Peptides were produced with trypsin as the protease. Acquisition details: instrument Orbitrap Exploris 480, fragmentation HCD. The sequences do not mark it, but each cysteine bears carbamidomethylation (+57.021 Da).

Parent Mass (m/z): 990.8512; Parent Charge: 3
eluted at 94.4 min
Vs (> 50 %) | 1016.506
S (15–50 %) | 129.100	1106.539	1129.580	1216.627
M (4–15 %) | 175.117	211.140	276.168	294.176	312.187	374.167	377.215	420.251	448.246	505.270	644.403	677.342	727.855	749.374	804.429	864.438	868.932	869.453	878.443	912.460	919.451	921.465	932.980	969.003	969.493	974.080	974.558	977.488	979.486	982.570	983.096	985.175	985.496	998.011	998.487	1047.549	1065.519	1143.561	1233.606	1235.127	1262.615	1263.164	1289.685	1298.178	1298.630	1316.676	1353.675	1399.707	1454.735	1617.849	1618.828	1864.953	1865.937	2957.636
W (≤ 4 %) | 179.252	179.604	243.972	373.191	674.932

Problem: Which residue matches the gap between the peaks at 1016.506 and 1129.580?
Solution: The step is 113.074; leucine or isoleucine (L/I) has residue mass 113.084 and matches it.

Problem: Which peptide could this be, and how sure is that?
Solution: KFTAGPFEVEPITVTHSIPDCSGIVLR
Confidence in the match: very high, 99%
Other possibilities: n/a

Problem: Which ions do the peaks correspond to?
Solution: 1016.51 = y9 | 1216.63 = y11 | 1129.58 = y10 | 1106.54 = b10 | 912.46 = b17-H2O 2+ | 804.43 = y7 | 1353.68 = y12 | 969.00 = b18-H2O 2+ | 1454.74 = y13 | 505.27 = b5 | 969.49 = b18-NH3 2+ | 921.47 = b17 2+ | 932.98 = y17 2+ | 175.12 = y1 | 977.49 = b9 | 294.18 = internal PIT-H2O | 374.17 = internal PFE | 1617.85 = b15 | 276.17 = b2 | 1316.68 = b12 | 985.18 = prec-NH3 3+ | 312.19 = internal PIT | 448.25 = b4 | 1864.95 = y17 | 677.34 = y12 2+ | 377.22 = b3 | 644.40 = y6 | 1399.71 = b13-H2O | 998.49 = y9-H2O | 211.14 = internal PI | 919.45 = y8

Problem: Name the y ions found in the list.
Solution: y1, y6, y7, y8, y9, y10, y11, y12, y13 and y17.

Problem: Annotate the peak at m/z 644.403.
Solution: At m/z 644.403: y6, corresponding to the last 6 residues (SGIVLR), charge 1+.

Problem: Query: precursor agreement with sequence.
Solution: The expected m/z is 990.8513, making the error -0.1 ppm.

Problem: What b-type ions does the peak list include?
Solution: b2, b3, b4, b5, b9, b10, b12, b15 and b17.